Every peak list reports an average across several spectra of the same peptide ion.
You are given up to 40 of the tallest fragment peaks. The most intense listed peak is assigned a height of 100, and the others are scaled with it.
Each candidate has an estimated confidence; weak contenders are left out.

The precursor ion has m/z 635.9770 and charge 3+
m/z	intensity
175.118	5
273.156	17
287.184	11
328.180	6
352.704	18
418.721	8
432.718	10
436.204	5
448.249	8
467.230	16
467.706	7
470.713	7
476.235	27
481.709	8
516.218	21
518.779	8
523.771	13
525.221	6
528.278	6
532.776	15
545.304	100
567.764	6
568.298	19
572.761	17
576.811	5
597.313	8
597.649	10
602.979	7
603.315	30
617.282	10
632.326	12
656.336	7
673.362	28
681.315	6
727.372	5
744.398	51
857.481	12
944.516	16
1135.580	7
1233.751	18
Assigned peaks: 175.118 y1+, 273.156 y5++, 287.184 b3-H3PO4++, 328.180 y6-H2O++, 352.704 b4-H3PO4++, 432.718 b5-H3PO4++, 448.249 y4+, 476.235 b6-H3PO4++, 481.709 b5++, 516.218 b6-H2O++, 525.221 b6++, 528.278 y5-NH3+, 532.776 b7-H3PO4++, 545.304 y5+, 568.298 b8-H3PO4++, 572.761 b7-H2O++, 603.315 p-H3PO4+++, 617.282 b8++, 632.326 b9-H3PO4++, 656.336 y6-NH3+, 673.362 y6+, 681.315 b9++, 727.372 y7-NH3+, 744.398 y7+, 857.481 y8+, 944.516 y9+, 1135.580 b8-H3PO4+
Shortlist: {"[+144.1021]-K[+144.1021]SS[+79.9663]MC[+57.0215]SLAQPATTR": "65%", "[+144.1021]-K[+144.1021]S[+79.9663]SMC[+57.0215]SLAQPATTR": "35%"}
These differ only in where the modification sits.
Source protein: Protein MTSS 2 (Mtss2, Q6P9S0)
Organism: Mus musculus

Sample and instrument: The sample was sourced from Mus musculus. Precursor fragmentation: HCD.